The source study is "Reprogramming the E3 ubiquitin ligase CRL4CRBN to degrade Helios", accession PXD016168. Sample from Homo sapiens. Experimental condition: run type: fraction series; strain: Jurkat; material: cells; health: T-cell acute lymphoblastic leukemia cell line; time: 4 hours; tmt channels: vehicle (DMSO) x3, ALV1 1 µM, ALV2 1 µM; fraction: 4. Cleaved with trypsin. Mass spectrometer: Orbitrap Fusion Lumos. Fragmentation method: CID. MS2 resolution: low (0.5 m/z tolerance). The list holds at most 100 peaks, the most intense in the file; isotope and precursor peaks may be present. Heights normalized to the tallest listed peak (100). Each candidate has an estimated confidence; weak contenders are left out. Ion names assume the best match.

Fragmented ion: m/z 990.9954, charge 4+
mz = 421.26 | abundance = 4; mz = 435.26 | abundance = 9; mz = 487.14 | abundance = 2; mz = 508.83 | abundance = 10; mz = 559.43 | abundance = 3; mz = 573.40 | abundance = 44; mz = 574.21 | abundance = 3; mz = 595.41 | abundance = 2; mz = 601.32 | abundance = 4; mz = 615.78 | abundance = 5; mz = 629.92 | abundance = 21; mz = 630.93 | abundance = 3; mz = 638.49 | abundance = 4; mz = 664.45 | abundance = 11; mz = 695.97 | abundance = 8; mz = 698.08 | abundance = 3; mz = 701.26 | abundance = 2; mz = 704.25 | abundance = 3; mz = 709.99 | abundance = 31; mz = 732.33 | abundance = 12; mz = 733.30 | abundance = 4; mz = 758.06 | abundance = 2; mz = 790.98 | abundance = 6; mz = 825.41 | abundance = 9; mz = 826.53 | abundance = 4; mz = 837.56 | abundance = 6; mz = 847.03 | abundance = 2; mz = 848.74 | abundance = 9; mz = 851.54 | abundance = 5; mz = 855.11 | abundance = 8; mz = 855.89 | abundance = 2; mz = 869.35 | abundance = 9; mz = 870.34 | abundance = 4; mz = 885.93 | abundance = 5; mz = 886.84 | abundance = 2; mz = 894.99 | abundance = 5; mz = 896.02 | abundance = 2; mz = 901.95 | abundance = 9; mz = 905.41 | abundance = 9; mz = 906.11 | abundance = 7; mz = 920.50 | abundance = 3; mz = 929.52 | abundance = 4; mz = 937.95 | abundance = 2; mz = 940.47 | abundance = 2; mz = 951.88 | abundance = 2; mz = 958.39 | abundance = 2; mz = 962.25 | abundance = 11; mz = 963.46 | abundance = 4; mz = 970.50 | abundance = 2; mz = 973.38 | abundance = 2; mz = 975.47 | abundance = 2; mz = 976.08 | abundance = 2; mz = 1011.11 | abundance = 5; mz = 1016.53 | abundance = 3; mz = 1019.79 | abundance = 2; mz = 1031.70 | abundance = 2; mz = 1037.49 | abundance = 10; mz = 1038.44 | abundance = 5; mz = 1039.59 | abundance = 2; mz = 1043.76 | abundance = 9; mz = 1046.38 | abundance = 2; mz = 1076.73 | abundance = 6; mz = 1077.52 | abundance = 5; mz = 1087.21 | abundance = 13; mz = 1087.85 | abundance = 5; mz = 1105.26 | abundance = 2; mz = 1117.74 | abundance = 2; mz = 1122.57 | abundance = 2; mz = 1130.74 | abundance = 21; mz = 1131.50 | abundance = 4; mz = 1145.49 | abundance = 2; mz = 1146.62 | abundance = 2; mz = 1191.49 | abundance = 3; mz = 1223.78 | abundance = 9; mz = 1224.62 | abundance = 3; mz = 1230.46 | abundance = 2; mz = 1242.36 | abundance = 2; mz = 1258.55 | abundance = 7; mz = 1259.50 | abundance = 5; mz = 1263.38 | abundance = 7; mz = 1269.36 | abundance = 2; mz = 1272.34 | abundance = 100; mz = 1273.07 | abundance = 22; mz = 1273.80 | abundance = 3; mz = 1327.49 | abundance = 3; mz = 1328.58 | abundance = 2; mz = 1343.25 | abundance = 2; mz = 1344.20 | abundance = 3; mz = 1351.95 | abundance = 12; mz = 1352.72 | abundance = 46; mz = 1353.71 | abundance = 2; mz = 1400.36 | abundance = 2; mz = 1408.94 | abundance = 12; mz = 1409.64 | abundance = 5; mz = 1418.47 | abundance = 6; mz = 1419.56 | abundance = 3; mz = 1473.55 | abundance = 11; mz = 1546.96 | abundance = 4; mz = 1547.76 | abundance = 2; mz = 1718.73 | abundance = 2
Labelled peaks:
* 595.41 = y5
* 825.41 = y7
* 940.47 = y8
* 1037.49 = y9
* 855.11 = y13^2+
* 905.41 = y14^2+
* 962.25 = y15^2+
* 1043.76 = y16^2+
* 695.97 = y16^3+
* 1087.21 = y17^2+
* 1130.74 = y18^2+
* 1223.78 = y19^2+
* 1272.34 = y20^2+
* 848.74 = y20^3+
* 1351.95 = y21^2+
* 901.95 = y21^3+
* 1408.94 = y22^2+
* 1473.55 = y23^2+
* 1546.96 = y24^2+
* 487.14 = b2
* 601.32 = b3
* 732.33 = b4
* 869.35 = b5
* 435.26 = b5^2+
* 1016.53 = b6
* 508.83 = b6^2+
* 1145.49 = b7
* 1258.55 = b8
* 629.92 = b8^2+
* 1418.47 = b9
* 709.99 = b9^2+
* 573.40 = b7^2+ or a3
* 733.30 = b4 isotope
* 870.34 = b5 isotope
* 1038.44 = y9 isotope
* 1259.50 = b8 isotope
* 1419.56 = b9 isotope
First choice: [TMT6plex]-QENMHFEIC[Carbamidomethyl]PWSSYLTGAWK[TMT6plex]PDTEHAVIR (99%)
Mods: a TMT 6/10/11-plex tag on the N-terminus, carbamidomethylation on C9 and a TMT 6/10/11-plex tag on K20; Elemental formula: C173[13C]8H268N44[15N]2O50S2; Monoisotopic mass: 3959.9493 Da; Error: +0.8 ppm; Backbone bonds with an ion: 19 of 28; Protein: Adenosine deaminase (ADA, P00813); Residues: 254-282; Organism: Homo sapiens